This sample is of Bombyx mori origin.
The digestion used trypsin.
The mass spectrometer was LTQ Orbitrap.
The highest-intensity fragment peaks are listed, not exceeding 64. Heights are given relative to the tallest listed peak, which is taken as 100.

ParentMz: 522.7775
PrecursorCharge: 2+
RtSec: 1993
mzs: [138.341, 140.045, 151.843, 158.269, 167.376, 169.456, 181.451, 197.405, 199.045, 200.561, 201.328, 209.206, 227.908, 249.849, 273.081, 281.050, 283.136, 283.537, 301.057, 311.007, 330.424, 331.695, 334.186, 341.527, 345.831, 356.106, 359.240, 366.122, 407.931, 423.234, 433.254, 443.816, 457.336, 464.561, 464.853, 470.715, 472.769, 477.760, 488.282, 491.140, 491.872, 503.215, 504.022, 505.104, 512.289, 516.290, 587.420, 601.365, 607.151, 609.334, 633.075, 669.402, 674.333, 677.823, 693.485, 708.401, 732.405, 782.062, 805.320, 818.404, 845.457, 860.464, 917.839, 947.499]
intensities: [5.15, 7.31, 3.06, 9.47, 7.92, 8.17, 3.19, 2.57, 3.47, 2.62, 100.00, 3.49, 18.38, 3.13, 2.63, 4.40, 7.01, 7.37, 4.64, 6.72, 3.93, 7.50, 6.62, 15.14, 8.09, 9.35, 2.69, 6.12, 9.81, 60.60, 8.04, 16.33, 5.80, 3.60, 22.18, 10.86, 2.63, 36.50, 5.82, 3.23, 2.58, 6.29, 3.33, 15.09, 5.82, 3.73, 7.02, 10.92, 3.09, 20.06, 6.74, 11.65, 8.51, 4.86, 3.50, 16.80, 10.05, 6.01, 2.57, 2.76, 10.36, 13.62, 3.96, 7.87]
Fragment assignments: y3 +ALR (359.24), y4 +E (488.28), y5 +L (601.37), y6 +M (732.41), y8 +GA (860.46), y9 +S (947.50)
Rank 1: PSGAMLEALR
Posterior probability: 90%
Other contenders: none
Modified residues: none | Molecular formula: C44H77N13O14S | Precursor mass error: -2.8 ppm | Backbone bonds with an ion: 6 of 9 | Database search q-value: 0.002 | Protein match: Peptidoglycan recognition protein (Q9XTN0) | Residues: 133-142 | Organism: Bombyx mori | Precursor neutral mass: 1043.540 Da | Peptide ends: one end was not made by the enzyme | Order not fixed by the main ion series: G3-A4, A8-R10